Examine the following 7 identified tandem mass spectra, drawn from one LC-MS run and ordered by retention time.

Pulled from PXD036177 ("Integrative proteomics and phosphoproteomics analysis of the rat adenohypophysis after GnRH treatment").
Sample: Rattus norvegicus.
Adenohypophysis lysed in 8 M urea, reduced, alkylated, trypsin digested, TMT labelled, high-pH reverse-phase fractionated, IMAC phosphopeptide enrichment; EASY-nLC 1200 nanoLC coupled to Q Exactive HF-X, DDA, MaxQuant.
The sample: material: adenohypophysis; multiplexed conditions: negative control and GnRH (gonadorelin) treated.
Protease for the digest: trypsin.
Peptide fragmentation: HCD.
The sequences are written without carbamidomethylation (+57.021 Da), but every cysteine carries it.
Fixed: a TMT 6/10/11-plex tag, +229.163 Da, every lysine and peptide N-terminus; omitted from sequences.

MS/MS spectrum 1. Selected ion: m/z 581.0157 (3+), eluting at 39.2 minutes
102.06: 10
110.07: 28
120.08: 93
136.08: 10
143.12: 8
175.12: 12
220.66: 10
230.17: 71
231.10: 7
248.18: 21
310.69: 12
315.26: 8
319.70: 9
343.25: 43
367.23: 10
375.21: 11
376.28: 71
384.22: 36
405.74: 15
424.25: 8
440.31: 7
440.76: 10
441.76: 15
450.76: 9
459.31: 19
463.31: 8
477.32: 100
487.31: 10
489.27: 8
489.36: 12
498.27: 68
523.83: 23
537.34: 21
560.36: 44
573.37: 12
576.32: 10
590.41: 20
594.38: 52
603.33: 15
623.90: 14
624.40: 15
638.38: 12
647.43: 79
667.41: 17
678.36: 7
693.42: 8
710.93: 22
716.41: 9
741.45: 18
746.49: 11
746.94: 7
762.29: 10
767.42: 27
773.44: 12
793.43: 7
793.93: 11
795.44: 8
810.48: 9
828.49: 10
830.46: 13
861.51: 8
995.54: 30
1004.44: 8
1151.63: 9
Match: HGLTELDVGITK (0.99)
Theoretical neutral mass: 1740.0187 Da
Precursor error: +3.8 ppm
Explained intensity: 52%
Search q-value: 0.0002
Fragment ions:
102.06: 10 E immonium
110.07: 28 H immonium
120.08: 93 unassigned
136.08: 10 unassigned
143.12: 8 unassigned
175.12: 12 unassigned
220.66: 10 unassigned
230.17: 71 intact tag
231.10: 7 internal-TE
248.18: 21 unassigned
310.69: 12 b4-H2O²⁺
315.26: 8 unassigned
319.70: 9 b4²⁺
343.25: 43 unassigned
367.23: 10 b1
375.21: 11 b5-H2O²⁺
376.28: 71 y1
384.22: 36 b5²⁺
405.74: 15 unassigned
424.25: 8 b2
440.31: 7 unassigned
440.76: 10 b6²⁺
441.76: 15 unassigned
450.76: 9 unassigned
459.31: 19 y2-H2O
463.31: 8 unassigned
477.32: 100 y2
487.31: 10 unassigned
489.27: 8 b7-H2O²⁺
489.36: 12 unassigned
498.27: 68 b7²⁺
523.83: 23 unassigned
537.34: 21 b3
560.36: 44 unassigned
573.37: 12 unassigned
576.32: 10 b9²⁺
590.41: 20 y3
594.38: 52 unassigned
603.33: 15 unassigned
623.90: 14 unassigned
624.40: 15 unassigned
638.38: 12 b4
647.43: 79 y4
667.41: 17 unassigned
678.36: 7 unassigned
693.42: 8 unassigned
710.93: 22 unassigned
716.41: 9 unassigned
741.45: 18 unassigned
746.49: 11 y5
746.94: 7 unassigned
762.29: 10 unassigned
767.42: 27 b5
773.44: 12 unassigned
793.43: 7 unassigned
793.93: 11 unassigned
795.44: 8 unassigned
810.48: 9 unassigned
828.49: 10 unassigned
830.46: 13 unassigned
861.51: 8 unassigned
995.54: 30 b7
1004.44: 8 unassigned
1151.63: 9 b9

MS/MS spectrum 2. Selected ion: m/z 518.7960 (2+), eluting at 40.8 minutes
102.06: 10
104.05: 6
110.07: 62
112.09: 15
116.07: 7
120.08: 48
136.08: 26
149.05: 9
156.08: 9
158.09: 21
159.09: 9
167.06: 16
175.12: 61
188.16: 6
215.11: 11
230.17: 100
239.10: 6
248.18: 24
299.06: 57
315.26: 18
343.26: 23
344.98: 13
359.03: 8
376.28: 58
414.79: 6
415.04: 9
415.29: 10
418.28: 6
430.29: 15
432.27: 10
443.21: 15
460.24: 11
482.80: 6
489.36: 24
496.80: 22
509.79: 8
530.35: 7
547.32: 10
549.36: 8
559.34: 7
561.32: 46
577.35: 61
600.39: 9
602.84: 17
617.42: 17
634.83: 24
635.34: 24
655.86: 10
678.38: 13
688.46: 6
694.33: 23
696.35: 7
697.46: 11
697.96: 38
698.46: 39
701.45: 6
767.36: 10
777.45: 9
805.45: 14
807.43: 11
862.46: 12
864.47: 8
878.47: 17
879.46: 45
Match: LSFPMGR (0.98)
Theoretical neutral mass: 1035.5738 Da
Precursor error: +3.5 ppm
Explained intensity: 38%
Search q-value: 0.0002
Fragment ions:
102.06: 10 unassigned
104.05: 6 M immonium
110.07: 62 unassigned
112.09: 15 R-NH3 immonium
116.07: 7 unassigned
120.08: 48 F immonium
136.08: 26 unassigned
149.05: 9 unassigned
156.08: 9 unassigned
158.09: 21 y1-NH3
159.09: 9 unassigned
167.06: 16 unassigned
175.12: 61 y1
188.16: 6 unassigned
215.11: 11 y2-NH3
230.17: 100 intact tag
239.10: 6 unassigned
248.18: 24 unassigned
299.06: 57 unassigned
315.26: 18 a1
343.26: 23 b1
344.98: 13 unassigned
359.03: 8 unassigned
376.28: 58 unassigned
414.79: 6 unassigned
415.04: 9 unassigned
415.29: 10 unassigned
418.28: 6 unassigned
430.29: 15 b2
432.27: 10 unassigned
443.21: 15 y4-NH3
460.24: 11 y4
482.80: 6 unassigned
489.36: 24 unassigned
496.80: 22 unassigned
509.79: 8 prec-H2O²⁺
530.35: 7 unassigned
547.32: 10 unassigned
549.36: 8 a3
559.34: 7 b3-H2O
561.32: 46 unassigned
577.35: 61 b3
600.39: 9 unassigned
602.84: 17 unassigned
617.42: 17 unassigned
634.83: 24 unassigned
635.34: 24 unassigned
655.86: 10 unassigned
678.38: 13 unassigned
688.46: 6 unassigned
694.33: 23 y6
696.35: 7 unassigned
697.46: 11 unassigned
697.96: 38 unassigned
698.46: 39 unassigned
701.45: 6 unassigned
767.36: 10 unassigned
777.45: 9 a5
805.45: 14 b5
807.43: 11 unassigned
862.46: 12 b6
864.47: 8 unassigned
878.47: 17 unassigned
879.46: 45 unassigned

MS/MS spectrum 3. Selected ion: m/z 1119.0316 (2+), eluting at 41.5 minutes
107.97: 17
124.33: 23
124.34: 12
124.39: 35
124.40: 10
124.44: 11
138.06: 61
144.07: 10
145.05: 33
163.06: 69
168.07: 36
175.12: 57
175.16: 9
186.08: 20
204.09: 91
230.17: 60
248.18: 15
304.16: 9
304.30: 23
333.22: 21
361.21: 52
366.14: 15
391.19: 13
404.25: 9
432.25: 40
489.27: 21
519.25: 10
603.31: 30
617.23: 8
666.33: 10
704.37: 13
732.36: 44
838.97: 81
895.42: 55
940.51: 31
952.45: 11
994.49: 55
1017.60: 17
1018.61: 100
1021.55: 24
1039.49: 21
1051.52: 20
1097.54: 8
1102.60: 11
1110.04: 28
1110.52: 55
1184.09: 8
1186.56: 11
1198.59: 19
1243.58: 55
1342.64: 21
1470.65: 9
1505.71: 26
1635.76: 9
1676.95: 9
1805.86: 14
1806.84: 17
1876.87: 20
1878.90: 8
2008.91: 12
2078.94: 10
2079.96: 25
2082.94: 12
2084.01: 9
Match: MAGNEYVGFSNATFQSER (0.99)
Theoretical neutral mass: 2236.0422 Da
Precursor error: +2.9 ppm
Explained intensity: 45%
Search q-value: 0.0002
Fragment ions:
107.97: 17 unassigned
124.33: 23 unassigned
124.34: 12 unassigned
124.39: 35 unassigned
124.40: 10 unassigned
124.44: 11 unassigned
138.06: 61 unassigned
144.07: 10 unassigned
145.05: 33 unassigned
163.06: 69 unassigned
168.07: 36 unassigned
175.12: 57 y1
175.16: 9 unassigned
186.08: 20 unassigned
204.09: 91 unassigned
230.17: 60 intact tag
248.18: 15 unassigned
304.16: 9 y2
304.30: 23 unassigned
333.22: 21 a1
361.21: 52 b1
366.14: 15 unassigned
391.19: 13 y3
404.25: 9 a2
432.25: 40 b2
489.27: 21 b3
519.25: 10 y4
603.31: 30 b4
617.23: 8 unassigned
666.33: 10 y5
704.37: 13 unassigned
732.36: 44 b5
838.97: 81 unassigned
895.42: 55 b6
940.51: 31 unassigned
952.45: 11 y8
994.49: 55 b7
1017.60: 17 unassigned
1018.61: 100 unassigned
1021.55: 24 unassigned
1039.49: 21 y9
1051.52: 20 b8
1097.54: 8 unassigned
1102.60: 11 unassigned
1110.04: 28 prec-H2O²⁺
1110.52: 55 prec-NH3²⁺
1184.09: 8 unassigned
1186.56: 11 y10
1198.59: 19 b9
1243.58: 55 y11
1342.64: 21 y12
1470.65: 9 unassigned
1505.71: 26 y13
1635.76: 9 unassigned
1676.95: 9 unassigned
1805.86: 14 unassigned
1806.84: 17 unassigned
1876.87: 20 y17
1878.90: 8 unassigned
2008.91: 12 unassigned
2078.94: 10 unassigned
2079.96: 25 unassigned
2082.94: 12 unassigned
2084.01: 9 unassigned

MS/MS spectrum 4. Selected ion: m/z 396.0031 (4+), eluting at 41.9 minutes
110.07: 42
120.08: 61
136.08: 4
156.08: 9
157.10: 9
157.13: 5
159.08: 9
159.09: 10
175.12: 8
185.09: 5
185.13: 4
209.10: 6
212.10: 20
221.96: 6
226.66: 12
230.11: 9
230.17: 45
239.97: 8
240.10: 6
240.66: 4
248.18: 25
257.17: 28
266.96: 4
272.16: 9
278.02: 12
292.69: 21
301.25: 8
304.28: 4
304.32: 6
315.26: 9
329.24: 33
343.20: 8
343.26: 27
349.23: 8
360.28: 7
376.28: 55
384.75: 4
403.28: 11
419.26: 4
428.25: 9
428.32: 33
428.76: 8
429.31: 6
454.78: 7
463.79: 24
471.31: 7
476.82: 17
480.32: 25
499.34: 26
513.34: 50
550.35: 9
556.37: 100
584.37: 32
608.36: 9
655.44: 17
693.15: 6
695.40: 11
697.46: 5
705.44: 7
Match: VVAGVASALAHK (0.99)
Theoretical neutral mass: 1579.9816 Da
Precursor error: +1.1 ppm
Explained intensity: 59%
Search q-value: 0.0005
Fragment ions:
110.07: 42 H immonium
120.08: 61 unassigned
136.08: 4 unassigned
156.08: 9 unassigned
157.10: 9 internal-GV
157.13: 5 unassigned
159.08: 9 internal-AS
159.09: 10 unassigned
175.12: 8 unassigned
185.09: 5 unassigned
185.13: 4 unassigned
209.10: 6 internal-AH
212.10: 20 internal-ASA-H2O
221.96: 6 unassigned
226.66: 12 unassigned
230.11: 9 internal-ASA
230.17: 45 intact tag
239.97: 8 unassigned
240.10: 6 unassigned
240.66: 4 unassigned
248.18: 25 unassigned
257.17: 28 y2²⁺
266.96: 4 unassigned
272.16: 9 internal-SAL
278.02: 12 unassigned
292.69: 21 y3²⁺
301.25: 8 a1
304.28: 4 unassigned
304.32: 6 unassigned
315.26: 9 unassigned
329.24: 33 b1
343.20: 8 unassigned
343.26: 27 unassigned
349.23: 8 y4²⁺
360.28: 7 unassigned
376.28: 55 y1
384.75: 4 y5²⁺
403.28: 11 unassigned
419.26: 4 y6-H2O²⁺
428.25: 9 unassigned
428.32: 33 unassigned
428.76: 8 unassigned
429.31: 6 unassigned
454.78: 7 y7-H2O²⁺
463.79: 24 y7²⁺
471.31: 7 unassigned
476.82: 17 unassigned
480.32: 25 unassigned
499.34: 26 b3
513.34: 50 y2
550.35: 9 unassigned
556.37: 100 b4
584.37: 32 y3
608.36: 9 unassigned
655.44: 17 b5
693.15: 6 unassigned
695.40: 11 unassigned
697.46: 5 y4
705.44: 7 unassigned

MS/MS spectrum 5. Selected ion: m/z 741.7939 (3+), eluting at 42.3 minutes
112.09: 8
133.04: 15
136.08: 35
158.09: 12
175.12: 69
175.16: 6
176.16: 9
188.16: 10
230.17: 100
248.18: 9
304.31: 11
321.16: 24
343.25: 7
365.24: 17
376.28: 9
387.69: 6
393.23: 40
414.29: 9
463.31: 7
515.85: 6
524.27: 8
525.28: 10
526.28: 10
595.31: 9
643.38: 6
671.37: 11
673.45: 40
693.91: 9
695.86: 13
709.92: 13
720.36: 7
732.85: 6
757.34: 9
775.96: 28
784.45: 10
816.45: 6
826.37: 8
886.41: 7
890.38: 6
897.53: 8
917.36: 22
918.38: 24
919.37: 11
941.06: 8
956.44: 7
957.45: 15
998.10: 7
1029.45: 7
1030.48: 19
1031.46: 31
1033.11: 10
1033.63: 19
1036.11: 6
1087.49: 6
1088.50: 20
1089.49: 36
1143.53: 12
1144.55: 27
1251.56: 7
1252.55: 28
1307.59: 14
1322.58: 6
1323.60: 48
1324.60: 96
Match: LATATETYIKPISK (0.90)
Theoretical neutral mass: 2222.3495 Da
Precursor error: +4.7 ppm
Explained intensity: 23%
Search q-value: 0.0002
Fragment ions:
112.09: 8 unassigned
133.04: 15 unassigned
136.08: 35 Y immonium
158.09: 12 unassigned
175.12: 69 unassigned
175.16: 6 unassigned
176.16: 9 unassigned
188.16: 10 unassigned
230.17: 100 intact tag
248.18: 9 unassigned
304.31: 11 unassigned
321.16: 24 unassigned
343.25: 7 b1
365.24: 17 unassigned
376.28: 9 y1
387.69: 6 unassigned
393.23: 40 unassigned
414.29: 9 b2
463.31: 7 y2
515.85: 6 y5²⁺
524.27: 8 unassigned
525.28: 10 unassigned
526.28: 10 unassigned
595.31: 9 unassigned
643.38: 6 unassigned
671.37: 11 unassigned
673.45: 40 y4
693.91: 9 unassigned
695.86: 13 unassigned
709.92: 13 unassigned
720.36: 7 unassigned
732.85: 6 unassigned
757.34: 9 unassigned
775.96: 28 b10²⁺
784.45: 10 unassigned
816.45: 6 b6
826.37: 8 unassigned
886.41: 7 unassigned
890.38: 6 unassigned
897.53: 8 unassigned
917.36: 22 unassigned
918.38: 24 unassigned
919.37: 11 unassigned
941.06: 8 y13²⁺
956.44: 7 unassigned
957.45: 15 unassigned
998.10: 7 unassigned
1029.45: 7 unassigned
1030.48: 19 unassigned
1031.46: 31 unassigned
1033.11: 10 unassigned
1033.63: 19 unassigned
1036.11: 6 unassigned
1087.49: 6 unassigned
1088.50: 20 unassigned
1089.49: 36 unassigned
1143.53: 12 unassigned
1144.55: 27 unassigned
1251.56: 7 unassigned
1252.55: 28 unassigned
1307.59: 14 unassigned
1322.58: 6 unassigned
1323.60: 48 unassigned
1324.60: 96 unassigned

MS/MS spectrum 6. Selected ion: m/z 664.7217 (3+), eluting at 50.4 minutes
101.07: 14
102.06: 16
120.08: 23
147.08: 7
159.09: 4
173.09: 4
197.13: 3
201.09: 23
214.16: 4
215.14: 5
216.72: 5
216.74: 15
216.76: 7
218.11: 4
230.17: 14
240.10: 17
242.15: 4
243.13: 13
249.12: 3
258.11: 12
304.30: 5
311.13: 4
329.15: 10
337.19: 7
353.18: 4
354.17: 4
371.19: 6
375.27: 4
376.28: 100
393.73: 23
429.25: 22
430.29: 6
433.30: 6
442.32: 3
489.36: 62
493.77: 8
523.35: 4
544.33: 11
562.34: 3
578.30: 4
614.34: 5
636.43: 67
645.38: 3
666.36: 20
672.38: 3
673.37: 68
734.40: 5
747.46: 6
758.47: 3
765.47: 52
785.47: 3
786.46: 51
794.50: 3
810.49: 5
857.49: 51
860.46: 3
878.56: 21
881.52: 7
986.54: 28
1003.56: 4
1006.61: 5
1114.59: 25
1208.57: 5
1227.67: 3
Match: TVNELAEQLEFIK (0.99)
Theoretical neutral mass: 1991.1345 Da
Precursor error: +4.4 ppm
Explained intensity: 78%
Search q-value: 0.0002
Fragment ions:
101.07: 14 Q immonium
102.06: 16 E immonium
120.08: 23 F immonium
147.08: 7 unassigned
159.09: 4 unassigned
173.09: 4 internal-AE-CO
197.13: 3 unassigned
201.09: 23 internal-AE
214.16: 4 internal-QL-CO
215.14: 5 internal-EL-CO
216.72: 5 unassigned
216.74: 15 unassigned
216.76: 7 unassigned
218.11: 4 unassigned
230.17: 14 intact tag
240.10: 17 internal-EQ-H2O
242.15: 4 internal-QL
243.13: 13 internal-EL
249.12: 3 unassigned
258.11: 12 internal-EQ
304.30: 5 unassigned
311.13: 4 internal-AEQ-H2O
329.15: 10 internal-AEQ
337.19: 7 unassigned
353.18: 4 internal-EQL-H2O
354.17: 4 unassigned
371.19: 6 internal-EQL
375.27: 4 unassigned
376.28: 100 y1
393.73: 23 unassigned
429.25: 22 unassigned
430.29: 6 b2
433.30: 6 unassigned
442.32: 3 unassigned
489.36: 62 y2
493.77: 8 unassigned
523.35: 4 unassigned
544.33: 11 b3
562.34: 3 unassigned
578.30: 4 unassigned
614.34: 5 unassigned
636.43: 67 y3
645.38: 3 a4
666.36: 20 unassigned
672.38: 3 unassigned
673.37: 68 b4
734.40: 5 unassigned
747.46: 6 y4-H2O
758.47: 3 unassigned
765.47: 52 y4
785.47: 3 unassigned
786.46: 51 b5
794.50: 3 unassigned
810.49: 5 unassigned
857.49: 51 b6
860.46: 3 unassigned
878.56: 21 y5
881.52: 7 unassigned
986.54: 28 b7
1003.56: 4 unassigned
1006.61: 5 y6
1114.59: 25 b8
1208.57: 5 unassigned
1227.67: 3 b9

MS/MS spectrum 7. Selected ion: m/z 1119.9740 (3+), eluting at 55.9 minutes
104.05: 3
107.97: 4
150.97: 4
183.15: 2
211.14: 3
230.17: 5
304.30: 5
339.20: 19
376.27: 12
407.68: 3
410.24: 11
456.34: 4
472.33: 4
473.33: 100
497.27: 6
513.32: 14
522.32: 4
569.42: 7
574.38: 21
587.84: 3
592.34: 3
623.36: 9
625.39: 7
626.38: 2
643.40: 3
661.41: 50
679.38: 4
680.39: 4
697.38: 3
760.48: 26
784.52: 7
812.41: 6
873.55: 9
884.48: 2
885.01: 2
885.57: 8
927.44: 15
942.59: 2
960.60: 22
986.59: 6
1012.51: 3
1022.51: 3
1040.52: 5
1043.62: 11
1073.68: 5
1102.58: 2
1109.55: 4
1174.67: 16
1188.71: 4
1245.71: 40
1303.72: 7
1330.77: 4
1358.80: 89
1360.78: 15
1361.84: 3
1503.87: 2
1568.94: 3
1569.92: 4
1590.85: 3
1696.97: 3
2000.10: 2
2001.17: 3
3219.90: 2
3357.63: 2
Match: ILLSQTTGMAIPLQASSLDDISLVSTPK (0.99)
Theoretical neutral mass: 3356.8882 Da
Precursor error: +3.6 ppm
Explained intensity: 77%
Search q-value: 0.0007
Fragment ions:
104.05: 3 M immonium
107.97: 4 unassigned
150.97: 4 unassigned
183.15: 2 internal-IP-CO
211.14: 3 internal-IP
230.17: 5 intact tag
304.30: 5 unassigned
339.20: 19 internal-PLQ
376.27: 12 y1
407.68: 3 unassigned
410.24: 11 internal-PLQA
456.34: 4 b2
472.33: 4 unassigned
473.33: 100 y2
497.27: 6 internal-PLQAS
513.32: 14 unassigned
522.32: 4 unassigned
569.42: 7 b3
574.38: 21 y3
587.84: 3 unassigned
592.34: 3 unassigned
623.36: 9 unassigned
625.39: 7 unassigned
626.38: 2 unassigned
643.40: 3 y4-H2O
661.41: 50 y4
679.38: 4 unassigned
680.39: 4 unassigned
697.38: 3 unassigned
760.48: 26 y5
784.52: 7 b5
812.41: 6 unassigned
873.55: 9 y6
884.48: 2 unassigned
885.01: 2 unassigned
885.57: 8 b6
927.44: 15 unassigned
942.59: 2 y7-H2O
960.60: 22 y7
986.59: 6 b7
1012.51: 3 unassigned
1022.51: 3 unassigned
1040.52: 5 unassigned
1043.62: 11 b8
1073.68: 5 y8
1102.58: 2 unassigned
1109.55: 4 unassigned
1174.67: 16 b9
1188.71: 4 y9
1245.71: 40 b10
1303.72: 7 y10
1330.77: 4 unassigned
1358.80: 89 b11
1360.78: 15 unassigned
1361.84: 3 unassigned
1503.87: 2 y12
1568.94: 3 b13
1569.92: 4 unassigned
1590.85: 3 y13
1696.97: 3 b14
2000.10: 2 y17
2001.17: 3 unassigned
3219.90: 2 unassigned
3357.63: 2 unassigned